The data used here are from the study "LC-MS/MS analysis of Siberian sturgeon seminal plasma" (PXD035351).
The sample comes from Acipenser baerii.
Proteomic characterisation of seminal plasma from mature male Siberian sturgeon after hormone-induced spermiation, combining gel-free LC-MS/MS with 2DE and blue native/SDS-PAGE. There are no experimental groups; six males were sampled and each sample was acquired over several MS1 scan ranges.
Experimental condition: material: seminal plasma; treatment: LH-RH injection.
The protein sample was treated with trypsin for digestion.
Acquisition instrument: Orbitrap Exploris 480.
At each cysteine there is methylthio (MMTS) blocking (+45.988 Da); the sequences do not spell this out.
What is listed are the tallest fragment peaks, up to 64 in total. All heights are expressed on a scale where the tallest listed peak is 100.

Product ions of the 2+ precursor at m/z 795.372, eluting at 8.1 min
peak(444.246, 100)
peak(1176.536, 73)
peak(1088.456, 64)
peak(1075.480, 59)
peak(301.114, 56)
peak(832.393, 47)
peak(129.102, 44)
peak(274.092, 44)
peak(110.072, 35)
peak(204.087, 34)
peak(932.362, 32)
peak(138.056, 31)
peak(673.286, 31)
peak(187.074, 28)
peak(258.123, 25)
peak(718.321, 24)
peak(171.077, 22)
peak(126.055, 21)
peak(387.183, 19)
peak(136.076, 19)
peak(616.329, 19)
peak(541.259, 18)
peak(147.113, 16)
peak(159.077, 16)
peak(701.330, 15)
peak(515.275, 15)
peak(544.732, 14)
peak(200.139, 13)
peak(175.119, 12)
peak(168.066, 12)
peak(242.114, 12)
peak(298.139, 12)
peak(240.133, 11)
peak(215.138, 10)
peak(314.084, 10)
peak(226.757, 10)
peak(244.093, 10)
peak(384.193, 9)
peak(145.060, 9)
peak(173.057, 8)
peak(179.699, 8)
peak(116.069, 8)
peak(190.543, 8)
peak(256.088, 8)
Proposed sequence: GENLTDQSETAPAEK
Estimated probability: 0.99
Could also be: none
PTMs: none
Theoretical neutral mass: 1588.7217 Da
Intensity explained: 46%
Bonds covered: 9 of 14
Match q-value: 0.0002
Labelled peaks: 147.113 = y1 | 444.246 = y4 | 515.275 = y5 | 616.329 = y6 | 832.393 = y8 | 1075.480 = y10 | 1176.536 = y11 | 187.074 = b2 | 301.114 = b3 | 129.102 = y1-H2O | 159.077 = a2 | 240.133 = internal APA | 298.139 = internal PAE